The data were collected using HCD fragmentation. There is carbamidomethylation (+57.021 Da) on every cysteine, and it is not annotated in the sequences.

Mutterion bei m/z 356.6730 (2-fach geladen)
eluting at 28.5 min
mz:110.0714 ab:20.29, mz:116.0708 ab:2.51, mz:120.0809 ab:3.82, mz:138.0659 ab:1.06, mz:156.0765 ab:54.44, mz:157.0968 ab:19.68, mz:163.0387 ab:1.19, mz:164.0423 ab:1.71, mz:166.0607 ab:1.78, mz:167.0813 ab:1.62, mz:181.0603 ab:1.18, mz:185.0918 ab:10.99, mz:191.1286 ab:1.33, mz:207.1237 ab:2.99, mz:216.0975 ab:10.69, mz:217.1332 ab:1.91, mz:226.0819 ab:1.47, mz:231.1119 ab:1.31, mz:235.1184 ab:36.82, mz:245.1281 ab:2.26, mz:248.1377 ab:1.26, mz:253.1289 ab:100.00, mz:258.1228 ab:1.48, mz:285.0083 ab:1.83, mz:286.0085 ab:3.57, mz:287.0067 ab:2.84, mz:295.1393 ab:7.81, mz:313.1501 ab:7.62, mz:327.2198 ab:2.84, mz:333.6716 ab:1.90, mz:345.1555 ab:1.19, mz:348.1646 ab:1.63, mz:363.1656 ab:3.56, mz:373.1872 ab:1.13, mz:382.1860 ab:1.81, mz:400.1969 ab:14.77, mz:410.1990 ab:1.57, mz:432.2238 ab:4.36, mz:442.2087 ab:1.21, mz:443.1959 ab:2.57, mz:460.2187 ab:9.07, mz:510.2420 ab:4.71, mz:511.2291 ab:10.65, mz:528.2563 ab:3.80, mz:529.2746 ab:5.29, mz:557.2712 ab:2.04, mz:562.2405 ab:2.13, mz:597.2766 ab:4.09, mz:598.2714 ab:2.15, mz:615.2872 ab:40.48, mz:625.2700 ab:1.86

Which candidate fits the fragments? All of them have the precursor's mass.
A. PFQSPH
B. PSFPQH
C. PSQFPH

(C)

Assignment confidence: high
Fragment ions:
y1: 156.0765
y2: 253.1289
y3: 400.1969
y4: 528.2563
y5: 615.2872
b2: 185.0918
b3: 313.1501
b4: 460.2187
b5: 557.2712
y1-H2O: 138.0659
y2-H2O: 235.1184
y3-H2O: 382.1860
y4-H2O: 510.2420
y4-NH3: 511.2291
y5-H2O: 597.2766
b2-H2O: 167.0813
b3-H2O: 295.1393
b4-H2O: 442.2087
b4-NH3: 443.1959
a2: 157.0968
a4: 432.2238
a5: 529.2746
prec-NH3(2+): 348.1646
int(SQ): 216.0975
int(FP-CO): 217.1332
int(FP): 245.1281
int(SQF-H2O): 345.1555
int(SQF): 363.1656
int(QFP): 373.1872
immonium H: 110.0714
immonium F: 120.0809